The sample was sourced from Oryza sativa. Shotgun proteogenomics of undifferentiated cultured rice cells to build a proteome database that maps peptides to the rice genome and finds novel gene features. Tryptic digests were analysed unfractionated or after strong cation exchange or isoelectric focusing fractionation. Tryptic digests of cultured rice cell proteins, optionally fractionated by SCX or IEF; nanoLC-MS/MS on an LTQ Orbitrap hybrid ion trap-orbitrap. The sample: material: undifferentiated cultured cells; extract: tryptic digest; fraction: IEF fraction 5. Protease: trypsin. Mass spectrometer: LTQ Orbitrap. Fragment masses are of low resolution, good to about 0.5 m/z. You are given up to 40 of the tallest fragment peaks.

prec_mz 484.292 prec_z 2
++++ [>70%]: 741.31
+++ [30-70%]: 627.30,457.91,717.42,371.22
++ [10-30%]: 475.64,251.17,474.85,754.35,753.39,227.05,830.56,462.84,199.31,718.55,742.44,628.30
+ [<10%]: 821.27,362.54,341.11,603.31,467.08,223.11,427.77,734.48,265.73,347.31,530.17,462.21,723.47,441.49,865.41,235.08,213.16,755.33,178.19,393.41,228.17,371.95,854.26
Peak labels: 741.31 y6; 627.30 y5; 371.22 y6^2; 227.05 b2; 742.44 y6 iso1; 628.30 y5 iso1; 821.27 b7; 341.11 b3; 427.77 y7^2; 265.73 y4^2; 530.17 y4; 854.26 y7
Best hit: LLNPHFVK (firm)
Calculated mass: 966.5651 Da
Intensity explained: 46%
Bonds covered: 5 of 7
Organism: Oryza sativa
Observed mass: 966.569 Da
Residues the ladder does not order: H5-V7